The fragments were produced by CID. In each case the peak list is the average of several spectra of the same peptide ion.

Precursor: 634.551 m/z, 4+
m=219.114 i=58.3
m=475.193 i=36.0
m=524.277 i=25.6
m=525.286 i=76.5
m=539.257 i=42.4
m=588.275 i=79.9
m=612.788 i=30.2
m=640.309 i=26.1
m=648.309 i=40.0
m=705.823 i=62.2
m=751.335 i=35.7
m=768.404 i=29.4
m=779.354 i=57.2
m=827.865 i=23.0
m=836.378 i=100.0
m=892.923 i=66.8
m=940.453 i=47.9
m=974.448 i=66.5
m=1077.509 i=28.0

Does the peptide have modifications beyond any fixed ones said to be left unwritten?
Yes. Modification entry: oxidation on M1.

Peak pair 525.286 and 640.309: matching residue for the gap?
The interval measures 115.023 and matches aspartate (D), residue mass 115.027.

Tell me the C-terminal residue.
Arginine [R].

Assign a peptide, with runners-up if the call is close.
{"M[Oxidation]VNNIYLNFDAFHGDKDHGGVR": "99%"}

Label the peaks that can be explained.
219.11 a2
475.19 b4
524.28 b5-64
525.29 y5
539.26 y10^2
588.28 b5
612.79 y11^2
640.31 y6
648.31 y12^2
705.82 y13^2
751.34 b6
768.40 y7
779.35 y14^2
827.87 y15-17^2
836.38 y15^2
892.92 y16^2
940.45 y9
974.45 y17^2
1077.51 y10

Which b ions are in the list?
b4, b5 and b6.